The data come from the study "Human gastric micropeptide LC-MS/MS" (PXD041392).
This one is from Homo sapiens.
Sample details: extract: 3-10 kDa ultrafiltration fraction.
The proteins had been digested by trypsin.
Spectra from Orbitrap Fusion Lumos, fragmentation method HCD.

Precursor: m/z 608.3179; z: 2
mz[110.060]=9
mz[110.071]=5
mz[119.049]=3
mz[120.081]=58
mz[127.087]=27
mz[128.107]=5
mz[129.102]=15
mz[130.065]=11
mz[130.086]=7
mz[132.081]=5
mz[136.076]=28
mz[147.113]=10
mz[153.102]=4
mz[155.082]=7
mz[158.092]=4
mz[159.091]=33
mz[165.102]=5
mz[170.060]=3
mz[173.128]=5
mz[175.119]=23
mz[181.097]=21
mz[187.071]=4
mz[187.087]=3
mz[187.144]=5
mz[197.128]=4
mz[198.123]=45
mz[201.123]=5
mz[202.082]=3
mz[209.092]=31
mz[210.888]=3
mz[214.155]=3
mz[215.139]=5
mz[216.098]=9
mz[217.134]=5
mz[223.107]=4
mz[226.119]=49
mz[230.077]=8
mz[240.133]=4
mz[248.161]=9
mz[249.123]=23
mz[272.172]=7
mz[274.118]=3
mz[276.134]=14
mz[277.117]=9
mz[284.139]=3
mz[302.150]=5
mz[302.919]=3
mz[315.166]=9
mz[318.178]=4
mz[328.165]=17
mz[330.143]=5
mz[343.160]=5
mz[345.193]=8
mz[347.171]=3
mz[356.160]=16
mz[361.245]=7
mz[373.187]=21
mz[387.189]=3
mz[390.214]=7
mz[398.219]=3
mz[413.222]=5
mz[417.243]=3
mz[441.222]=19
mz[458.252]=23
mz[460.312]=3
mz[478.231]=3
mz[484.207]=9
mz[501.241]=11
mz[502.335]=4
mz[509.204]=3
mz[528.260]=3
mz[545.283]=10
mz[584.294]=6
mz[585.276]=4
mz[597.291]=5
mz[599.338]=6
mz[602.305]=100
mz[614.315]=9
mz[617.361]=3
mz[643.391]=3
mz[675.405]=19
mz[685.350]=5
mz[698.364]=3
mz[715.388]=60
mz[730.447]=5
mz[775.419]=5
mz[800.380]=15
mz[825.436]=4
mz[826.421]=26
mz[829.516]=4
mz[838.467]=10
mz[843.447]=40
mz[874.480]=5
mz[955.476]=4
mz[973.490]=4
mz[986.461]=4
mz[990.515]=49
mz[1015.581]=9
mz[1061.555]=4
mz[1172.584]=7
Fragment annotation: y_5 = 602.305, y_6 = 715.388, immonium F = 120.081, y_8 = 990.515, b_2 = 226.119, a_2 = 198.123, y_7 = 843.447, immonium W = 159.091, b_2-NH3 = 209.092, a_1 = 127.087, y_7-NH3 = 826.421, y_3 = 458.252, y_1 = 175.119, b_3 = 373.187, y_3-NH3 = 441.222, b_3-NH3 = 356.160, int. FQ = 276.134, b_4 = 501.241, y_4 = 545.283, a_3 = 345.193, b_1 = 155.082, y_5-H2O = 584.294, y_7-H2O²⁺ = 413.222, y_7-H2O = 825.436, y_8-NH3 = 973.490, y_9 = 1061.555, y_5-NH3 = 585.276, y_1-NH3 = 158.092, int. PW = 284.139, int. AFQ = 347.171, y_4-NH3 = 528.260, y_6-NH3 = 698.364
Best candidate: (+26)-QAFQIGSPWR [0.90]
PTMs: an acetaldehyde adduct on the N-terminus | Matched intensity: 61% | Bond coverage: 8 of 9 | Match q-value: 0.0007 | Order not fixed by the main ion series: P8-W9